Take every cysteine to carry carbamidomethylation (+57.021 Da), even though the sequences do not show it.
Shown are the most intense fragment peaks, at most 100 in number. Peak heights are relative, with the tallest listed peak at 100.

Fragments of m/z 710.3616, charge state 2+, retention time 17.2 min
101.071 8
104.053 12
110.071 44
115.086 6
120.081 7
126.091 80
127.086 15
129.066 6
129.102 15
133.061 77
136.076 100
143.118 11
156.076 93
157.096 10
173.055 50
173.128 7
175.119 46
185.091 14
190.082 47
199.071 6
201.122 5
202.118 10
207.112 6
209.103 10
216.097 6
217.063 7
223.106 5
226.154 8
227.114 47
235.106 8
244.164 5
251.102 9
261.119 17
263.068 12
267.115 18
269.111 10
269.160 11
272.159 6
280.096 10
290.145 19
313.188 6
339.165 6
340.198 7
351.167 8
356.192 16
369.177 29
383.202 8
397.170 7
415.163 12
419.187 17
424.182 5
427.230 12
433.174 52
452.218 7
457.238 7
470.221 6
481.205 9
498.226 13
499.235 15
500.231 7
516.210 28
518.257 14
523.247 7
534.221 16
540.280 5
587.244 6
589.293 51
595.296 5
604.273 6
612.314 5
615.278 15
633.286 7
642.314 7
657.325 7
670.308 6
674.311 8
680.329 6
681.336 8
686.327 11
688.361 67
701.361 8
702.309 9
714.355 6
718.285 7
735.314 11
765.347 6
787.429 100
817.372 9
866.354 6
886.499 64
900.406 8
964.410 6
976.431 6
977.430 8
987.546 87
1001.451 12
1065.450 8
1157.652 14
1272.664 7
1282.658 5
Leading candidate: M[Oxidation]DK[Acetyl]TVVVAVEDR
Chance of being right: 99%
Competing matches: none
Mods: oxidation on M1 and acetylation on K3 | Theoretical neutral mass: 1418.7075 Da | Precursor error: +0.8 ppm | Explained intensity: 43% | Bonds covered: 10 of 11 | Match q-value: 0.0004 | Species: Streptomyces coelicolor | Order not shown by the fragments: M1-D2
Assigned peaks: [(104.053, "imm M"), (126.091, "imm K(ac)-NH3"), (143.118, "imm K(ac)"), (175.119, "y(1)"), (199.071, "b(2)-CH4SO"), (263.068, "b(2)"), (290.145, "y(2)"), (369.177, "b(3)-CH4SO"), (415.163, "b(3)-H2O"), (419.187, "y(3)"), (433.174, "b(3)"), (470.221, "b(4)-CH4SO"), (516.210, "b(4)-H2O"), (518.257, "y(4)"), (534.221, "b(4)"), (589.293, "y(5)"), (615.278, "b(5)-H2O"), (633.286, "b(5)"), (688.361, "y(6)"), (701.361, "precursor-H2O++"), (787.429, "y(7)"), (886.499, "y(8)"), (987.546, "y(9)"), (1157.652, "y(10)")]

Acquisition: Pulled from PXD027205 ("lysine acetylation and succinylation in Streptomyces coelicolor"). Species of origin: Streptomyces coelicolor. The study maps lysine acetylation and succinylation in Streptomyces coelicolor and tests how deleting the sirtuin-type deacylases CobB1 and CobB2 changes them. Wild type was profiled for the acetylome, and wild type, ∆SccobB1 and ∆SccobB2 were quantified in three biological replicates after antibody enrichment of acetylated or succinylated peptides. Recorded for this sample: strain: M145; material: mycelium cells; medium: TSB with 50 mM glucose; time: log phase, 2 days. The enzyme used for digestion was trypsin. MS instrument: Q Exactive HF-X | fragmentation: HCD.